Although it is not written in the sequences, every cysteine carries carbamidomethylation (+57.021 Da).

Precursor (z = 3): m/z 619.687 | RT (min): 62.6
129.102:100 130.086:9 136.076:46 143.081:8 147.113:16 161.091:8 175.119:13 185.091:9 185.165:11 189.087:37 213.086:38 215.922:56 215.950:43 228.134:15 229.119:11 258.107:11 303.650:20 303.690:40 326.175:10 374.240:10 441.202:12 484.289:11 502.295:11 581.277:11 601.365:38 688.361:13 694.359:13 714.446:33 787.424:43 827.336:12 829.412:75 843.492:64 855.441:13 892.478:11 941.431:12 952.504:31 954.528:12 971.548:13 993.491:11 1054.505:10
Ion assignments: 147.113 is y1; 374.240 is y3; 502.295 is y4; 601.365 is y5; 714.446 is y6; 843.492 is y7; 971.548 is y8; 189.087 is b2; 787.424 is b7; 129.102 is y1-H2O; 130.086 is y1-NH3; 484.289 is y4-H2O; 954.528 is y8-NH3; 161.091 is a2
First choice: STLKQTQVQELVQNLK, probability 0.99
Modifications: none | Chemical formula: C80H141N23O27 | Cleavages seen: 9 of 15 | Neutral mass: 1856.039 Da | Residues whose order the peaks leave open: S1-T2, L3-Q7, N14-L15

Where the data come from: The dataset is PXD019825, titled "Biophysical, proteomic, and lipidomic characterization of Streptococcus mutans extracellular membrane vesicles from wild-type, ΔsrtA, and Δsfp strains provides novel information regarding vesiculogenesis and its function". Biological source: Streptococcus mutans serotype C. The enzyme used for digestion was trypsin. Mass spectrometer: Q Exactive HF.